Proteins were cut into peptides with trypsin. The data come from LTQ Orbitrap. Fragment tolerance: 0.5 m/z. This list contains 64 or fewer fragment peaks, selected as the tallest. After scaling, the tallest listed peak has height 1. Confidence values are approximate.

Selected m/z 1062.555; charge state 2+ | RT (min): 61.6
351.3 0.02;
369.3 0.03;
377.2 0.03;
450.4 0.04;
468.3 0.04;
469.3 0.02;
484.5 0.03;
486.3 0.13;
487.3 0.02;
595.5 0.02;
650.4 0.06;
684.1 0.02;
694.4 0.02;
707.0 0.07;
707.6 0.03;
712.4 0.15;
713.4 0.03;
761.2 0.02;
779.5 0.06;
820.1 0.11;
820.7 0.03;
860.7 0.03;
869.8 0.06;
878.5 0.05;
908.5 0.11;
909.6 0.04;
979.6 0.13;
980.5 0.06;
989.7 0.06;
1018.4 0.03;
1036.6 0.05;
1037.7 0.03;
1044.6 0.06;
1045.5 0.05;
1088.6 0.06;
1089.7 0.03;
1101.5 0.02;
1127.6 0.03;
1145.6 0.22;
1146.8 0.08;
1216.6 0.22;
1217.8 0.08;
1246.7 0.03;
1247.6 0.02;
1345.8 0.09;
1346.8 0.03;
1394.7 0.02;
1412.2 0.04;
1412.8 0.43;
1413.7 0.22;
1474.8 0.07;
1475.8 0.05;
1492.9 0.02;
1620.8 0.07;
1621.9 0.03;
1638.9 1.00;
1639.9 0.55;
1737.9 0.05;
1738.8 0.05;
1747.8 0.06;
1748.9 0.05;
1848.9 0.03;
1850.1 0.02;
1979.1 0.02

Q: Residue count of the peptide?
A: 20 residues long.

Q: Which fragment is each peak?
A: 377.2 y3 +TEK; 650.4 y6 +SSV; 779.5 y7 +E; 878.5 y8 +V; 1088.6 y10 +PI; 1145.6 y11 +G; 1216.6 y12 +A; 1412.8 y14 +PV; 707.0 y14++; 1638.9 y16 +PE; 820.1 y16++; 1737.9 y17 +V; 486.3 b4; 712.4 b6 +PE; 908.5 b8 +PV; 979.6 b9 +A; 1036.6 b10 +G; 1246.7 b12 +PI; 1345.8 b13 +V; 1474.8 b14 +E; 1747.8 b17 +SSV; 1127.6 y11-H2O; 1394.7 y14-H2O; 1979.1 y19-NH3; 369.3 b3-H2O; 468.3 b4-H2O; 694.4 b6-H2O; 487.3 b4 M+1; 713.4 b6 M+1; 909.6 b8 M+1; 980.5 b9 M+1; 1037.7 b10 M+1; 1089.7 y10 M+1; 1146.8 y11 M+1; 1217.8 y12 M+1; 1247.6 b12 M+1; 1346.8 b13 M+1; 1413.7 y14 M+1; 1475.8 b14 M+1; 1639.9 y16 M+1; 1738.8 y17 M+1; 1748.9 b17 M+1

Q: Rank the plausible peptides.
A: KEEVPEPVAGPIVESSVTEK
Posterior probability: 0.99
Other candidates: none

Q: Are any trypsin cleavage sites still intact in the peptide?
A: 1 missed: after K1.

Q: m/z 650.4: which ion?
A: The identity of the m/z 650.4 peak is y6: the last 6 residues (SSVTEK), charge 1+.